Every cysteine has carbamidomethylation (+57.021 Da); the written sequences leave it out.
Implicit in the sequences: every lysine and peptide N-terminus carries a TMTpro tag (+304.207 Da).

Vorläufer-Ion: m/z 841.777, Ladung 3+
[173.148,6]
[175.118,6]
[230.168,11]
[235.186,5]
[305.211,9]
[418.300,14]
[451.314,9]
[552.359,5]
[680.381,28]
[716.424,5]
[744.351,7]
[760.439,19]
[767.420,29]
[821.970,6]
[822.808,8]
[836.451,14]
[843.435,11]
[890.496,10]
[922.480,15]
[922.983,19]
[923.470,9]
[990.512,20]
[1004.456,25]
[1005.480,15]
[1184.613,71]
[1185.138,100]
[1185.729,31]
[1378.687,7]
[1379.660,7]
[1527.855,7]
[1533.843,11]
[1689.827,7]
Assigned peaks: y1 (175.118), y7 (744.351), y9 (1004.456), y11 (1533.843), y11(2+) (767.420), y13(2+) (922.480), b1 (418.300), b3 (680.381), b5 (990.512), b7(2+) (760.439), b9(2+) (890.496), cleaved tag (305.211), y13(2+) isotope (922.983)
Proposed sequence: LFDYFPKPYPNSEAAR
Probability correct: 90%
PTMs: only the fixed ones | Elemental formula: C107[13C]14H177N23[15N]4O31 | Theoretical neutral mass: 2522.3455 Da | Intensity explained: 39% | Order not shown by the fragments: F2-D3, Y4-F5, P6-K7, P8-Y9, P10-A15

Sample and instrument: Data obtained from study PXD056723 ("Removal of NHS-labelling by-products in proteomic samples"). Species listed for the study: Homo sapiens and Bos taurus. Recorded for this sample: strain: Expi293; material: cell line tryptic peptides; treatment: Tris quench. Protein digestion was performed with trypsin. MS instrument: Orbitrap Ascend | fragmentation: HCD.